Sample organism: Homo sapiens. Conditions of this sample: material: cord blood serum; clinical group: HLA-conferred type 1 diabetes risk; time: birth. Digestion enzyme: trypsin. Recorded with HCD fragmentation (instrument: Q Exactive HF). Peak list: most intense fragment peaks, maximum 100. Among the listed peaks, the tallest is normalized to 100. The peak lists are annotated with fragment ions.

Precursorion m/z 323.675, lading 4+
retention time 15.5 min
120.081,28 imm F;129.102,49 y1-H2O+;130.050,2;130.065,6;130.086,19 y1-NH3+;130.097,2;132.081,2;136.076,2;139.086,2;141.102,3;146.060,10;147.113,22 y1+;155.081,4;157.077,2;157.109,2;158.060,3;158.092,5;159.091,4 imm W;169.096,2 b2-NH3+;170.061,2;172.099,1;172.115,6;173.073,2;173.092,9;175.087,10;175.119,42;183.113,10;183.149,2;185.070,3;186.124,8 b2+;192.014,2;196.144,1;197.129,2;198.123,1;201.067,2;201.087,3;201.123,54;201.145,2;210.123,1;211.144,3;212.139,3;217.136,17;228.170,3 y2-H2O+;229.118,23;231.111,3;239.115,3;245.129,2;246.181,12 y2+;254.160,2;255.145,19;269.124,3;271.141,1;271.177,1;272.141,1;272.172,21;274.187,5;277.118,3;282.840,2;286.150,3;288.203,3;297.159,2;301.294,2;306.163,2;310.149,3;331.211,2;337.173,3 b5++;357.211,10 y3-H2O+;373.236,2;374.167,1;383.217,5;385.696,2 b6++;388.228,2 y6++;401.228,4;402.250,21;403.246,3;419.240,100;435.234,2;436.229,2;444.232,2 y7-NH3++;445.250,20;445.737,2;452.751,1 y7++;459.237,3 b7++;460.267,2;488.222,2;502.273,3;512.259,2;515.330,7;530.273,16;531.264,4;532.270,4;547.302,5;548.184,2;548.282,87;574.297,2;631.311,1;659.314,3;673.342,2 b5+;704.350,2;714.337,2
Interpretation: GKW(ox)ERPFEVK [weak, 40%]